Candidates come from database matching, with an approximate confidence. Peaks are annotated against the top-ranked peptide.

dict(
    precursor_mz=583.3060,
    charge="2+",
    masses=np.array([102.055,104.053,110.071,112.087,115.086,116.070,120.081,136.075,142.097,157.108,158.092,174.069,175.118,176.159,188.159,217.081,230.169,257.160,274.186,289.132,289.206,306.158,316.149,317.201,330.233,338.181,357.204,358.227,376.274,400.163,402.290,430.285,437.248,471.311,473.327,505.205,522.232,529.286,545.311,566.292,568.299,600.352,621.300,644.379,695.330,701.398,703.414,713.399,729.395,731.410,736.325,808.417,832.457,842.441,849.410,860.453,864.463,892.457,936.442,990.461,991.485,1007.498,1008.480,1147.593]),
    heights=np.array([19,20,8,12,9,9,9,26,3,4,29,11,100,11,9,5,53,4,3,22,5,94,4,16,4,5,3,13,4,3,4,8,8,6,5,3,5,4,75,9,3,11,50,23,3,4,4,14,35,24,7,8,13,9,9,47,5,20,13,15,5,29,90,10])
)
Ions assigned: 175.118: y(1) +R | 306.158: y(2) +M | 522.232: y(4) +SE | 621.300: y(5) +V | 736.325: y(6) +D | 849.410: y(7) +L | 317.201: b(1) +(+229.16)-S | 430.285: b(2) +L | 545.311: b(3) +D | 644.379: b(4) +V | 731.410: b(5) +S | 860.453: b(6) +E | 991.485: b(7) +M | 157.108: y(1)-18 | 158.092: y(1)-17 | 289.132: y(2)-17 | 505.205: y(4)-17 | 713.399: b(5)-18 | 842.441: b(6)-18 | 289.206: a(1) | 402.290: a(2) | 703.414: a(5) | 832.457: a(6) | 217.081: SE internal | 316.149: VSE internal | 102.055: immonium E | 104.053: immonium M | 112.087: immonium R-17 | 230.169: whole tag
Best candidate: (+229.16)-SLDVSEMR
Estimated confidence: high, 99%
Modified residues: a TMT 6/10/11-plex tag on the N-terminus
Formula: C45[13C]4H85N12[15N]O17S
Precursor error: -3.2 ppm
Cleavages seen: 7 of 7
Protein's organism: Nematostella vectensis

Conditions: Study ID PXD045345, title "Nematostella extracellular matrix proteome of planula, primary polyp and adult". This one is from Nematostella vectensis. Sample details: material: decellularized mesoglea (extracellular matrix). Protein digestion was performed with trypsin. Instrument of acquisition: Q Exactive.